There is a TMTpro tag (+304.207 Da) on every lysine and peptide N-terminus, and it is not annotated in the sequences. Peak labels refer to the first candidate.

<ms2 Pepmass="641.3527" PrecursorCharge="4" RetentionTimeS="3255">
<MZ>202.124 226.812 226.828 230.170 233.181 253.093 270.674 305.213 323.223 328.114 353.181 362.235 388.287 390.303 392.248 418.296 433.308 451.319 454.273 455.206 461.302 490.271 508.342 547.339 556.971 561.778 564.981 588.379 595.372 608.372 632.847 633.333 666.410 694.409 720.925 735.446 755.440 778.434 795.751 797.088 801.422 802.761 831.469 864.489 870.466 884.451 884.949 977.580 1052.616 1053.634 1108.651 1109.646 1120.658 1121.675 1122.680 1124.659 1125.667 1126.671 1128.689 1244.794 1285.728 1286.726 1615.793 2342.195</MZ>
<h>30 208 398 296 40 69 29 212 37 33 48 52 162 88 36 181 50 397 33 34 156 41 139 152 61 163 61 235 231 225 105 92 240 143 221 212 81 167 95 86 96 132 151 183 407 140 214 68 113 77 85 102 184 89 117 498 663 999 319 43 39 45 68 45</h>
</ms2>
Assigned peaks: 305.213 cleaved tag, 362.235 b1, 433.308 a2, 451.319 y1, 461.302 b2, 508.342 y2, 556.971 b10^3, 561.778 b7^2, 564.981 y11^3, 595.372 y3, 608.372 b3, 666.410 y4, 720.925 y9^2, 755.440 b4, 778.434 y10^2, 870.466 b5
Leading candidate: GVFFDHDGGKNNASGK
Match probability: 0.99
Mods: only the fixed ones | Elemental formula: C95[13C]21H179N25[15N]6O33 | Monoisotopic mass: 2561.3808 Da | Precursor error: +0.3 ppm | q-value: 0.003 | Protein match: DNA-directed RNA polymerase subunit beta (rpoB, Q6MJ09) | Position in protein: 172-187 | Taxon: Bdellovibrio bacteriovorus | Precursor neutral mass: 2561.382 Da | Specificity: one end was not made by the enzyme | Order not shown by the fragments: G8-K10

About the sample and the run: The digesting enzyme was trypsin. The measurements were made on Orbitrap Fusion Lumos.